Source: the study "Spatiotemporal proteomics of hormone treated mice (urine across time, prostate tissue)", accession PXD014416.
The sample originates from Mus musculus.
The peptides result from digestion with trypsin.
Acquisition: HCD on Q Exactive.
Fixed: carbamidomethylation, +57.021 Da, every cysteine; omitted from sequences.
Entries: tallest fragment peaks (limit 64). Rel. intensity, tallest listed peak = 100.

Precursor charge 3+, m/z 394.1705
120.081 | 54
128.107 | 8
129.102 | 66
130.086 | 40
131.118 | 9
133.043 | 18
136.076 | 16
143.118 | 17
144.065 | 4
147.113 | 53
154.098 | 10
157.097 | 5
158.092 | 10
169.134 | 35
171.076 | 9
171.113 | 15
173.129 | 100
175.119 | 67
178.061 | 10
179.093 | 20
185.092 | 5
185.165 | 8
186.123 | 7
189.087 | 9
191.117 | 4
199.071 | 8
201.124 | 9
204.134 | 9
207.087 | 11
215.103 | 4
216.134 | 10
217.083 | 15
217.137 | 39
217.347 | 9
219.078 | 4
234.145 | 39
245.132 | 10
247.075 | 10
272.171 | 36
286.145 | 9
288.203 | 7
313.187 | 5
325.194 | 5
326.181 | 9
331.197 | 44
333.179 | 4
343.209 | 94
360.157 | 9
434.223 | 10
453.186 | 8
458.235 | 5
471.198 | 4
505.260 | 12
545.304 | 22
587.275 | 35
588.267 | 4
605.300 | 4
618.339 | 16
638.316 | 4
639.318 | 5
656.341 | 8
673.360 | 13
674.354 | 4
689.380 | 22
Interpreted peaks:
mz,ion
147.113,y1 +K
234.145,y2 +S
331.197,y3 +P
245.132,b2 +IM
360.157,b3 +D
129.102,y1-H2O
130.086,y1-NH3
216.134,y2-H2O
313.187,y3-H2O
157.097,y3-H2O++
217.137,a2
133.043,immonium C(cam)
Interpretation: IMDTDNCPSK
Confidence: very high, 98%
Mass error: -0.3 ppm | Explained intensity: 29% | Backbone bonds with an ion: 5 of 9 | Precursor neutral mass: 1179.490 Da